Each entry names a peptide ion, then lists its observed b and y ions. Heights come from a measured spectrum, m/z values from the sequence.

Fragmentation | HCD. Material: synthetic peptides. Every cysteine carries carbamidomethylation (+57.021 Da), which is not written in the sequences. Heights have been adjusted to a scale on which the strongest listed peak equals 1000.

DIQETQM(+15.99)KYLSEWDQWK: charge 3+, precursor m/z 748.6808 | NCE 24
* 147.113, 80 (y1)
* 229.118, 290 (b2)
* 333.192, 90 (y2)
* 357.177, 180 (b3)
* 461.251, 40 (y3)
* 486.219, 90 (b4)
* 489.719, 40 (y7++)
* 495.732, 190 (b8++)
* 546.261, 30 (y8++)
* 576.278, 200 (y4)
* 577.263, 310 (b9++)
* 587.267, 90 (b5)
* 633.805, 260 (b10++)
* 677.321, 100 (b11++)
* 691.841, 80 (y10++)
* 741.843, 70 (b12++)
* 762.357, 340 (y5)
* 765.358, 30 (y11++)
* 834.882, 30 (b13++)
* 862.361, 90 (b7)
* 879.911, 360 (y13++)
* 891.400, 240 (y6)
* 892.396, 120 (b14++)
* 944.433, 510 (y14++)
* 956.425, 30 (b15++)
* 978.432, 1000 (y7)
* 990.456, 130 (b8)
* 1008.462, 620 (y15++)
* 1091.516, 220 (y8)
* 1153.519, 230 (b9)
* 1254.579, 40 (y9)
* 1266.604, 80 (b10)

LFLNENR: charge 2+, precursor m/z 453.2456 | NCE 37
* 175.119, 200 (y1)
* 261.160, 210 (b2)
* 289.162, 340 (y2)
* 418.204, 90 (y3)
* 532.247, 530 (y4)
* 645.331, 1000 (y5)
* 792.400, 310 (y6)

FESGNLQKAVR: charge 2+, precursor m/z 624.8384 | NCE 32
* 175.119, 340 (y1)
* 274.187, 90 (y2)
* 277.118, 520 (b2)
* 345.224, 240 (y3)
* 357.735, 20 (y6++)
* 364.150, 80 (b3)
* 414.756, 50 (y7++)
* 443.267, 150 (y8++)
* 473.319, 220 (y4)
* 486.783, 940 (y9++)
* 535.215, 30 (b5)
* 551.304, 330 (y10++)
* 601.378, 340 (y5)
* 648.299, 30 (b6)
* 714.462, 190 (y6)
* 776.357, 20 (b7)
* 828.505, 120 (y7)
* 885.526, 240 (y8)
* 972.559, 1000 (y9)
* 975.489, 10 (b9)
* 1074.558, 30 (b10)
* 1101.601, 90 (y10)

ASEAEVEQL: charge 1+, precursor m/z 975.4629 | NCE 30
* 159.076, 150 (b2)
* 260.160, 310 (y2)
* 288.119, 540 (b3)
* 359.156, 580 (b4)
* 389.203, 80 (y3)
* 488.199, 1000 (b5)
* 587.267, 470 (b6)
* 716.310, 200 (b7)

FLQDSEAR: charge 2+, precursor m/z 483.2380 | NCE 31
* 175.119, 50 (y1)
* 231.619, 10 (y4++)
* 246.156, 160 (y2)
* 261.160, 150 (b2)
* 353.162, 40 (y6++)
* 375.199, 30 (y3)
* 389.218, 20 (b3)
* 409.704, 40 (y7++)
* 462.231, 240 (y4)
* 577.258, 440 (y5)
* 705.316, 1000 (y6)
* 818.400, 140 (y7)

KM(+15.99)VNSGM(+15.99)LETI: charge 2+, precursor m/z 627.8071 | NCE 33
* 132.102, 310 (y1)
* 233.150, 1000 (y2)
* 276.138, 100 (b2)
* 288.644, 10 (b5++)
* 317.155, 160 (b6++)
* 375.206, 100 (b3)
* 390.673, 340 (b7++)
* 447.215, 40 (b8++)
* 489.249, 80 (b4)
* 511.736, 20 (b9++)
* 562.260, 80 (b10++)
* 576.281, 60 (b5)
* 633.302, 480 (b6)
* 780.338, 860 (b7)
* 893.422, 340 (b8)
* 1022.465, 250 (b9)
* 1123.512, 50 (b10)

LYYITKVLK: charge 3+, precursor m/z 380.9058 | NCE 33
* 147.113, 523 (y1)
* 260.197, 569 (y2)
* 277.155, 354 (b2)
* 294.708, 15 (y5++)
* 351.250, 77 (y6++)
* 359.265, 539 (y3)
* 432.781, 108 (y7++)
* 440.218, 62 (b3)
* 487.360, 246 (y4)
* 514.313, 15 (y8++)
* 588.408, 1000 (y5)
* 701.492, 708 (y6)
* 864.555, 185 (y7)

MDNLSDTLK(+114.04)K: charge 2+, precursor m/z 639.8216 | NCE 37
* 147.113, 140 (y1)
* 247.075, 700 (b2)
* 361.118, 780 (b3)
* 389.251, 1000 (y2)
* 474.202, 60 (b4)
* 502.335, 200 (y3)
* 603.382, 320 (y4)
* 718.409, 270 (y5)
* 805.441, 870 (y6)
* 918.525, 200 (y7)
* 1032.568, 120 (y8)
* 1147.595, 110 (y9)

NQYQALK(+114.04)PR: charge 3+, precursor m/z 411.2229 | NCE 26
* 136.589, 50 (y2++)
* 175.119, 120 (y1)
* 243.109, 160 (b2)
* 257.658, 80 (y3++)
* 272.172, 1000 (y2)
* 314.200, 70 (y4++)
* 349.719, 50 (y5++)
* 406.172, 80 (b3)
* 495.280, 50 (y7++)
* 514.310, 510 (y3)
* 534.231, 70 (b4)
* 559.309, 80 (y8++)
* 605.268, 140 (b5)
* 627.394, 210 (y4)
* 698.431, 320 (y5)
* 826.489, 50 (y6)

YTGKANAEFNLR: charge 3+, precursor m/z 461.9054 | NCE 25
* 175.119, 30 (y1)
* 265.118, 150 (b2)
* 275.161, 40 (y4++)
* 288.203, 30 (y2)
* 339.682, 20 (y5++)
* 353.680, 20 (b7++)
* 402.246, 130 (y3)
* 418.201, 30 (b8++)
* 450.235, 30 (b4)
* 531.788, 70 (y9++)
* 549.314, 390 (y4)
* 560.299, 860 (y10++)
* 610.823, 1000 (y11++)
* 635.315, 20 (b6)
* 678.357, 130 (y5)
* 706.352, 50 (b7)
* 749.394, 70 (y6)
* 835.394, 30 (b8)
* 863.437, 80 (y7)
* 934.474, 120 (y8)

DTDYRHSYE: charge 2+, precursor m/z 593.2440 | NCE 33
* 148.060, 230 (y1)
* 217.082, 240 (b2)
* 311.124, 450 (y2)
* 394.670, 350 (b6++)
* 427.693, 300 (y6++)
* 438.186, 1000 (b7++)
* 485.207, 140 (y7++)
* 519.717, 260 (b8++)
* 535.215, 140 (y4)
* 535.731, 390 (y8++)
* 651.273, 400 (b5)
* 691.316, 280 (y5)
* 788.332, 350 (b6)
* 854.379, 410 (y6)
* 875.364, 520 (b7)
* 969.406, 730 (y7)

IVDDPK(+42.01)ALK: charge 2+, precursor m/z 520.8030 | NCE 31
* 147.113, 30 (y1)
* 213.160, 230 (b2)
* 260.197, 20 (y2)
* 299.700, 10 (y5++)
* 328.187, 30 (b3)
* 331.234, 50 (y3)
* 443.214, 10 (b4)
* 501.340, 20 (y4)
* 598.392, 750 (y5)
* 713.419, 130 (y6)
* 781.409, 20 (b7)
* 828.446, 1000 (y7)
* 927.515, 330 (y8)